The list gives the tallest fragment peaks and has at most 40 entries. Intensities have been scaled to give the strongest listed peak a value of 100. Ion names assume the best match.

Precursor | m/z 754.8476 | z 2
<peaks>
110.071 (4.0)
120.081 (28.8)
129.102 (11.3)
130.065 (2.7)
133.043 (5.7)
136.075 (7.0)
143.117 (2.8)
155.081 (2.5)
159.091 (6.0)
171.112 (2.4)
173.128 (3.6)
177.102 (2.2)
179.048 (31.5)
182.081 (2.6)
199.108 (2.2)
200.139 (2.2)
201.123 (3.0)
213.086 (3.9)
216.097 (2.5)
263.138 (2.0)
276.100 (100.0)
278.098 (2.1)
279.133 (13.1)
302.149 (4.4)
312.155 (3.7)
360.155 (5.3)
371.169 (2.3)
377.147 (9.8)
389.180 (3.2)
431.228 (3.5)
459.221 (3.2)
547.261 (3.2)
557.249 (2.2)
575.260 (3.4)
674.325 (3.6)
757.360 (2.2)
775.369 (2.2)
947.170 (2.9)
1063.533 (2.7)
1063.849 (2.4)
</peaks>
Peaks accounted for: y1 +C[+57.0215] 179.048; y2 +P 276.100; y3 +T 377.147; b3 +FPD 360.155; b4 +V 459.221; a4 431.228; int. PG 155.081; int. TP-CO 171.112; int. VT-CO 173.128; int. TP 199.108; int. VT 201.123; int. PD 213.086; int. PGF 302.149; int. PDV 312.155; int. PGFS 389.180; int. PGFSW 575.260; int. PGFSWV 674.325; F immonium 120.081; C(cam) immonium 133.043; W immonium 159.091
Peptide candidates: {"FPDVPGFSWVTPC[+57.0215]": "moderate"}
Measured neutral mass: 1507.681 Da

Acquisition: Runs compare knockout and wild-type samples across two acquisition batches. The later batch pairs liver and lung samples from individual knockout and wild-type animals; the earlier batch splits samples into H and L groups. Recorded for this sample: material: liver. Digestion of the proteins employed trypsin. The spectra were recorded with HCD fragmentation.